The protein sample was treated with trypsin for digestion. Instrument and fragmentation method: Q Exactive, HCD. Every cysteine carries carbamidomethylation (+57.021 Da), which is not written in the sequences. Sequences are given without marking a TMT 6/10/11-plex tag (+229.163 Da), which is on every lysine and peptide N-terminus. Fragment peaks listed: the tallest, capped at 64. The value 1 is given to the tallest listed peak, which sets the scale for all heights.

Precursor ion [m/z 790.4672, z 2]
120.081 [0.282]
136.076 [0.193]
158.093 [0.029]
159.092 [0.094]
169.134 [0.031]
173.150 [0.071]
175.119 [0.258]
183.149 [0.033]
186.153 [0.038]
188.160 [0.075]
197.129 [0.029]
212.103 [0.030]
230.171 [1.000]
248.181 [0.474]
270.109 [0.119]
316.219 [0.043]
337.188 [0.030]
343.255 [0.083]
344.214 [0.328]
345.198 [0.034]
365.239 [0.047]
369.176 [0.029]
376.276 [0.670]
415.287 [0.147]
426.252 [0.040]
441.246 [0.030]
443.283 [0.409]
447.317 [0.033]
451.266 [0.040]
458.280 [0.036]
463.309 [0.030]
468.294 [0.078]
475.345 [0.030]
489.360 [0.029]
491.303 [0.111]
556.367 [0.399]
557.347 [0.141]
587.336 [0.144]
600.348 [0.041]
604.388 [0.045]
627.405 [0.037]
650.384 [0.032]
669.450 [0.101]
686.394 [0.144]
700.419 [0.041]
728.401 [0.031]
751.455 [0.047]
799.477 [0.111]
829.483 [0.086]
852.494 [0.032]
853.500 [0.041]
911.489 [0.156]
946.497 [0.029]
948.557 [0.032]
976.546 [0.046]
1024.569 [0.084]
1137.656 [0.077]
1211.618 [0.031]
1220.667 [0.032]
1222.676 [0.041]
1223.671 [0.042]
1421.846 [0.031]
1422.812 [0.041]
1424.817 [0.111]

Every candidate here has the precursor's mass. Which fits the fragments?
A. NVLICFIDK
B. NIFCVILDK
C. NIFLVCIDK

It is A, NVLICFIDK.

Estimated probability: 99%
Peak annotations:
| m/z | ion |
|---|---|
| 120.081 | F immonium |
| 230.171 | cleaved tag |
| 316.219 | a1 |
| 344.214 | b1 |
| 376.276 | y1 |
| 415.287 | a2 |
| 426.252 | b2-NH3 |
| 443.283 | b2 |
| 491.303 | y2 |
| 556.367 | b3 |
| 604.388 | y3 |
| 669.450 | b4 |
| 751.455 | y4 |
| 829.483 | b5 |
| 911.489 | y5 |
| 948.557 | a6 |
| 976.546 | b6 |
| 1024.569 | y6 |
| 1137.656 | y7 |